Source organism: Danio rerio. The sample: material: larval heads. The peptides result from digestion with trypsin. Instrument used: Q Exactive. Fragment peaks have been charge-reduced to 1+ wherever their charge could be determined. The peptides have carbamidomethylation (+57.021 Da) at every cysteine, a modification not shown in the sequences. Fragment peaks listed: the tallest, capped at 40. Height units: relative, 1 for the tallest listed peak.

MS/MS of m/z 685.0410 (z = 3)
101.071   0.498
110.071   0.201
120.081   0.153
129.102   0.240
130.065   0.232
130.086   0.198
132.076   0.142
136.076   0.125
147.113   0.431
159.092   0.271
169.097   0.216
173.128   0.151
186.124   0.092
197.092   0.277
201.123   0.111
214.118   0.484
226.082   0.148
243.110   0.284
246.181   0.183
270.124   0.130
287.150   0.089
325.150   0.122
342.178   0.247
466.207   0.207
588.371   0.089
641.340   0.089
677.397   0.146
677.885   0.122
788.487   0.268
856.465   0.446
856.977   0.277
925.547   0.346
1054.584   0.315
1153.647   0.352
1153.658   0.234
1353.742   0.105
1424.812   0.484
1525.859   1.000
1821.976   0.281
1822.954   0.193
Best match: VNQWTASIVEHSLTQLVK (confident)
Modified residues: none; Calculated monoisotopic mass: 2052.1004 Da; Precursor error: +0.4 ppm; Matched intensity: 75%; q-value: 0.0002; Taxon: Danio rerio; Measured neutral mass: 2052.101 Da; Stretches of unproven order: V1-N2, A6-I8, S12-L13, T14-L16
Peaks accounted for:
Q immonium 101.071
H immonium 110.071
y1-H2O 129.102
y1-NH3 130.086
y1 147.113
W immonium 159.092
internal SI-CO 173.128
a2 186.124
b2-NH3 197.092
internal SI 201.123
b2 214.118
internal NQ 243.110
y2 246.181
b3-NH3 325.150
b3 342.178
y5 588.371
y7 788.487
y15++ 856.465
y8 925.547
y9 1054.584
y10 1153.658
y13 1424.812
y14 1525.859
y16-H2O 1821.976
y16-NH3 1822.954